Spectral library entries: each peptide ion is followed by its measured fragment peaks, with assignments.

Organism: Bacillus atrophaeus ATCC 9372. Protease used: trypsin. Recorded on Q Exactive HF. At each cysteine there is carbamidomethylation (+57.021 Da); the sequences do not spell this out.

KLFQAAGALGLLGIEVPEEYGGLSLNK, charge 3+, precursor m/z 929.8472
197.127; 50
199.107; 66
199.181; 50
201.123; 61
204.135; 41
215.138; 62
218.540; 37
227.102; 63
229.119; 35
233.165; 60
242.111; 39
243.133; 110
261.155; 97 = y2
294.351; 39
300.154; 103 = internal GIE
303.426; 38
304.162; 83
356.144; 60 = internal PEE
405.210; 60
413.234; 36 = internal LGIE
461.269; 111 = y4
479.279; 42 = b10++
564.330; 35
603.799; 191 = y11++
611.872; 59 = b13-H2O++
617.319; 105
620.872; 73 = b13++
631.369; 113 = y6
659.383; 46 = b6
688.401; 103 = y7
716.396; 56 = b7
718.339; 47
739.713; 42
753.340; 58
779.354; 51
779.943; 68
787.429; 116 = b8
792.352; 48
816.351; 58
851.457; 97 = y8
862.899; 50
871.401; 81
872.415; 61
878.414; 97
879.429; 64
882.362; 81
883.389; 43
887.428; 71
904.401; 55
909.416; 57
910.088; 51
911.397; 46
916.469; 110
918.090; 45
918.442; 109
923.777; 85
940.505; 47 = b10-NH3
957.562; 173 = b10
958.542; 95
980.505; 81 = y9
981.451; 106
1004.495; 60
1008.540; 60
1045.508; 154
1046.530; 78
1070.653; 270 = b11
1071.628; 113
1078.484; 73
1080.503; 82
1095.017; 60
1095.536; 55
1109.547; 69 = y10
1115.549; 49
1121.522; 117
1128.656; 46
1132.587; 46
1151.543; 66
1183.707; 98 = b12
1190.567; 50
1206.600; 999 = y11
1208.621; 186
1209.064; 93
1209.563; 178
1240.731; 163 = b13
1245.607; 50
1305.644; 140 = y12
1322.646; 52
1334.673; 147
1346.660; 55
1416.659; 50
1417.672; 64 = y13-NH3
1434.698; 147 = y13
1581.928; 59 = b16
1604.790; 89 = y15
2681.149; 46
Assignment confidence: firm